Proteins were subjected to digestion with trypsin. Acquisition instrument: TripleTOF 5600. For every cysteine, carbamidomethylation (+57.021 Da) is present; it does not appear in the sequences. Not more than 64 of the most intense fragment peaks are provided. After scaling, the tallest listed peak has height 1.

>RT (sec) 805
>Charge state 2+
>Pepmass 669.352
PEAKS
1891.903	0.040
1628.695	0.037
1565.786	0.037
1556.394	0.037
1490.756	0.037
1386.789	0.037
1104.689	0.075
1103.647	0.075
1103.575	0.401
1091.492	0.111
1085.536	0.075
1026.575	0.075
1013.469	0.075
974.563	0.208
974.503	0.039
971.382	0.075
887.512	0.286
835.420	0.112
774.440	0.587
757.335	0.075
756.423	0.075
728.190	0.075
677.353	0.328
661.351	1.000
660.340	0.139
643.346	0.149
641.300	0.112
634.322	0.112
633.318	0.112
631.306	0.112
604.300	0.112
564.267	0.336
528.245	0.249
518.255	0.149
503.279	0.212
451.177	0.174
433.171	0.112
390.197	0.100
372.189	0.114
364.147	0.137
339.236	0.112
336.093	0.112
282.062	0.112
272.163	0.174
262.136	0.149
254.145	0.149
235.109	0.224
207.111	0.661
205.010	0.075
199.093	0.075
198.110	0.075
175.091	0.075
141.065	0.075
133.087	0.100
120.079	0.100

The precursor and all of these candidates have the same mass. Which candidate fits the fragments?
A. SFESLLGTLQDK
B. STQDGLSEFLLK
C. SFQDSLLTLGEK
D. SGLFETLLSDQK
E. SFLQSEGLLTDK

Option A: SFESLLGTLQDK. Per candidate, the matched b and y ions number 14 for A, 0 for B, 2 for C, 1 for D and 3 for E.

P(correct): 0.99
Explained peaks: immonium F at 120.079, a2 at 207.111, b2 at 235.109, y2 at 262.136, b3 at 364.147, y3-H2O at 372.189, y3 at 390.197, b4-H2O at 433.171, b4 at 451.177, y4 at 503.279, b5 at 564.267, y6-H2O at 643.346, precursor-H2O++ at 660.340, y6 at 661.351, b6 at 677.353, y7-H2O at 756.423, y7 at 774.440, b8 at 835.420, y8 at 887.512, y9 at 974.563, y10 at 1103.575